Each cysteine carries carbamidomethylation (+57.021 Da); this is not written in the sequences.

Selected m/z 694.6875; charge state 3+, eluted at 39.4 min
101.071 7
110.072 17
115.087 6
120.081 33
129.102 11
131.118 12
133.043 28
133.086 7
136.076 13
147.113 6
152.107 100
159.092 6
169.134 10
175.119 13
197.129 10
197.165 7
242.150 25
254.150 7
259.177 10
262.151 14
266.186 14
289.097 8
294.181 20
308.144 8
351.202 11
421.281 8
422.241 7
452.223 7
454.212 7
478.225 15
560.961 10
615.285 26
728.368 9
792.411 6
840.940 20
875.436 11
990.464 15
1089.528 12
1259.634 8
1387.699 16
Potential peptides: {"GALCPK(cr)GAGLVDFIHSESR": "99%"}
Modified residues: crotonylation on K6
Elemental formula: C91H144N26O28S
Calculated monoisotopic mass: 2081.0364 Da
Cleavages seen: 13 of 18
From protein: Formate dehydrogenase-O major subunit (fdoG, P32176)
Organism: Escherichia coli
Order not shown by the fragments: G1-L3, G7-A8, G9-L10, S16-E17
Fragment annotation: 101.071 is a2; 110.072 is immonium H; 120.081 is immonium F; 133.043 is immonium C(cam); 175.119 is y1; 242.150 is b3; 254.150 is internal K(cr)G; 262.151 is y2; 266.186 is internal PK(cr)-CO; 294.181 is internal PK(cr); 308.144 is y5²⁺; 351.202 is internal PK(cr)G; 422.241 is internal PK(cr)GA; 454.212 is internal CPK(cr); 478.225 is y4; 615.285 is y5; 728.368 is y6; 792.411 is y14²⁺; 840.940 is y15²⁺; 875.436 is y7; 990.464 is y8; 1089.528 is y9; 1259.634 is y11; 1387.699 is y13

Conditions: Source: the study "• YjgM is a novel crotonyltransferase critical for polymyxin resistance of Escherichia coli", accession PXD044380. The sample material stems from Escherichia coli. The study asks whether lysine crotonylation occurs in Escherichia coli and how the crotonyltransferase YjgM affects polymyxin resistance through crotonylation of PmrA. Crotonylated peptides were enriched from whole-cell protein digests and analysed by LC-MS/MS. Only one wild-type run is deposited here. Experimental condition: material: whole-cell protein; genotype: wild type; extract: crotonyl-lysine peptide enrichment. The proteins were cleaved with trypsin. Acquired on Q Exactive with HCD.